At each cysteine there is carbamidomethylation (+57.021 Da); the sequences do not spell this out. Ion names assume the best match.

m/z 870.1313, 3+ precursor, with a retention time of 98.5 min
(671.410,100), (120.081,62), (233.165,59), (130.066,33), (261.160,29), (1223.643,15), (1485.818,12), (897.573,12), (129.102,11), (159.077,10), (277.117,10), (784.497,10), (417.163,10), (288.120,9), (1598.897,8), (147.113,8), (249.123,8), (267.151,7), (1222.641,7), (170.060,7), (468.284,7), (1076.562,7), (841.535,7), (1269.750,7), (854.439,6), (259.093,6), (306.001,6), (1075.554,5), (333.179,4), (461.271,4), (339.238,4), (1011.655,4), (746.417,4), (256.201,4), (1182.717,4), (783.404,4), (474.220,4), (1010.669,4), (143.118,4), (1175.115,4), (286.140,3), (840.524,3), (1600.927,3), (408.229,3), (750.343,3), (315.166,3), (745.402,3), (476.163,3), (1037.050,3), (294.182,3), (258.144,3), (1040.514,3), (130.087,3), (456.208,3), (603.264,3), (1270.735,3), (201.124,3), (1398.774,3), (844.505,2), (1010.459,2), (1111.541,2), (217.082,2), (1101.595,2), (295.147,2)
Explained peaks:
y1 147.113
y3 333.179
y4 461.271
y6 671.410
y7 784.497
y8 897.573
y9 1010.669
y11 1182.717
y12 1269.750
y13 1398.774
y14 1485.818
y15 1598.897
b2 261.160
b3 408.229
y1-H2O 129.102
y1-NH3 130.087
y3-H2O 315.166
b23-H2O^2+ 1222.641
a2 233.165
int(LS) 201.124
int(ES) 217.082
int(FE-CO) 249.123
int(KE) 258.144
int(FF-CO) 267.151
int(FE) 277.117
int(DAV) 286.140
int(TDA) 288.120
int(FF) 295.147
int(PLK) 339.238
int(PLKE) 468.284
immonium F 120.081
Best candidate: IFFESTDAVLSESGDILIPLKEGK
Assignment confidence: 99%
Molecular formula: C119H190N26O39 | Monoisotopic mass: 2607.3684 Da | Mass error: +1.4 ppm | Matched intensity: 69% | Source protein: Ornithine cyclodeaminase (CD630_05440, Q188Y6) | Location: 245-268 | Protein's organism: Clostridioides difficile | Measured neutral mass: 2607.372 Da | Residues the ladder does not order: I1-F2, E4-V9, G14-D15, P19-L20, E22-G23

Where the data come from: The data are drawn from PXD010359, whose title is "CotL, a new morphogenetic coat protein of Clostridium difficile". Taxon: Clostridioides difficile 630. The study characterises CotL, a spore coat protein of Clostridioides difficile needed for assembly of the spore coat and exosporium. Shotgun proteomics of purified spores was used to identify spore proteins. Only one run, from strain 630 spores, is deposited here. Recorded for this sample: strain: 630; material: spores; extract: total spore proteins, urea 8 M. Digestion was done with trypsin. The peptide ions were fragmented by HCD; the mass spectrometer was Q Exactive HF.